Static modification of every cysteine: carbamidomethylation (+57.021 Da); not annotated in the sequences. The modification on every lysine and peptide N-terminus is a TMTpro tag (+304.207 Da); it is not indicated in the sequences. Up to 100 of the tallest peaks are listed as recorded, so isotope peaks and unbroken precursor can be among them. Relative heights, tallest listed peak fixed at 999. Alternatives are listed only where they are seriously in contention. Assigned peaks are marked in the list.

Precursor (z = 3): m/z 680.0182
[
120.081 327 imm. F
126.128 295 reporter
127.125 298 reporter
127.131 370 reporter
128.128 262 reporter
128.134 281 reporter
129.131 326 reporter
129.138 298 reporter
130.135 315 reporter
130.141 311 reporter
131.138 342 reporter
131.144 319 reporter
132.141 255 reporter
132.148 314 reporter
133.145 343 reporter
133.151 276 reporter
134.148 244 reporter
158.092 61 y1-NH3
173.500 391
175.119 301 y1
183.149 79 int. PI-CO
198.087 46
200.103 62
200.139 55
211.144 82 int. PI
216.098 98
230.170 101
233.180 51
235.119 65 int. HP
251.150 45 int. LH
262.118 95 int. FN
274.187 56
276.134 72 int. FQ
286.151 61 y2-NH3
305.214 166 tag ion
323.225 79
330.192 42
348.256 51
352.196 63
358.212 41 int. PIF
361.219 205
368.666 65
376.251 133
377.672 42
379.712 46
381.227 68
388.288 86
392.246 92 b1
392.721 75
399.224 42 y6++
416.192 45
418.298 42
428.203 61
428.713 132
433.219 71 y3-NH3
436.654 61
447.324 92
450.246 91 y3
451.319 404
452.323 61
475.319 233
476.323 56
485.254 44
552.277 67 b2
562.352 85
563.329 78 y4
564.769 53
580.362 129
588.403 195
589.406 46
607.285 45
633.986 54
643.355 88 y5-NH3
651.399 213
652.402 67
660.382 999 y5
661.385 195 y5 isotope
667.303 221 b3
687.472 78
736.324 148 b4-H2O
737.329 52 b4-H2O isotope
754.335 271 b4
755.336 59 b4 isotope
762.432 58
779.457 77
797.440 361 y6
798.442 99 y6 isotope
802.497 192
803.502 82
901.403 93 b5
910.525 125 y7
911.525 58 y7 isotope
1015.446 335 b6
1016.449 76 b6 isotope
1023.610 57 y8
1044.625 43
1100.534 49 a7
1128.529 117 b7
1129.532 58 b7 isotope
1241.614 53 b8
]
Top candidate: SCDSFNLLHPIFQR, 99%
Modified residues: only the fixed ones
Elemental formula: C85[13C]7H141N23[15N]2O25S
Mass error: -4.9 ppm
Cleavages seen: 12 of 13
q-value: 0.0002
Protein: Similar to CG31653-PA, isoform CRA_a (Bltp3b, A6IFS5)
Protein positions: 646-659
Species: Rattus norvegicus
Measured neutral mass: 2037.033 Da
Order not shown by the fragments: F12-Q13

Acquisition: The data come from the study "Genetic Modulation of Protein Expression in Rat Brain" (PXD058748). The analysed material came from Rattus norvegicus. The sample: material: whole brain. Proteins were digested with trypsin. Which instrument and fragmentation? Orbitrap Fusion and HCD.